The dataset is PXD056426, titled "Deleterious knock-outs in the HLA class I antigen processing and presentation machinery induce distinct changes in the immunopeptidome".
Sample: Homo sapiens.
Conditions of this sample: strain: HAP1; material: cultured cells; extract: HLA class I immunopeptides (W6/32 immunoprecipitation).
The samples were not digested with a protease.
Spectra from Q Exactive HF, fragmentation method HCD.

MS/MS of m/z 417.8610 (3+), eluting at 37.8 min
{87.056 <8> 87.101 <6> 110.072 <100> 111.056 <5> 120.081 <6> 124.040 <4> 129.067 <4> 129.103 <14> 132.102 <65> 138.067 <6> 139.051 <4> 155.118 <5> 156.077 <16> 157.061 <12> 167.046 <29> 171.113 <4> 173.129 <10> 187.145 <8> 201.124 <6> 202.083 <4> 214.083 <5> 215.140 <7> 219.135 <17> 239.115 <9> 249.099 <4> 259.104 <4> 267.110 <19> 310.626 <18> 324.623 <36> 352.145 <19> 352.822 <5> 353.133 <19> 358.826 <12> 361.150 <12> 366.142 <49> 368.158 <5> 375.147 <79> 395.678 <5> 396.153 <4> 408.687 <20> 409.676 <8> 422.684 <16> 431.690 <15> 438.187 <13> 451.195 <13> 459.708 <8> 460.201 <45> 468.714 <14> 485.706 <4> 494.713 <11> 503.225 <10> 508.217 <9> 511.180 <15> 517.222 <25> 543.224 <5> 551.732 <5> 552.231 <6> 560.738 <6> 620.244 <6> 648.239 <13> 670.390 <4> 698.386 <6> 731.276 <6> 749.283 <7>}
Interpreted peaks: {"132.102": "y1", "219.135": "y2", "267.110": "b2", "396.153": "b3", "511.180": "b4", "648.239": "b5", "324.623": "b5(2+)", "749.283": "b6", "375.147": "b6(2+)", "431.690": "b7(2+)", "460.201": "b8(2+)", "517.222": "b9(2+)", "560.738": "b10(2+)", "201.124": "y2-H2O", "249.099": "b2-H2O", "731.276": "b6-H2O", "366.142": "b6-H2O(2+)", "422.684": "b7-H2O(2+)", "451.195": "b8-H2O(2+)", "508.217": "b9-H2O(2+)", "551.732": "b10-H2O(2+)", "552.231": "b10-NH3(2+)", "239.115": "a2", "368.158": "a3", "620.244": "a5", "171.113": "internal LG", "187.145": "internal TL-CO", "202.083": "internal NS", "215.140": "internal TL", "259.104": "internal GNS", "87.056": "imm. N", "110.072": "imm. H"}
Ranked matches:
  HEEDHTLGNSL, probability 0.99
Modified residues: none
Error: +6.7 ppm
Matched intensity: 66%
Bonds covered: 9 of 10
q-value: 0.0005
Taxon: Homo sapiens
Neutral mass: 1250.561 Da
Order not shown by the fragments: H1-E2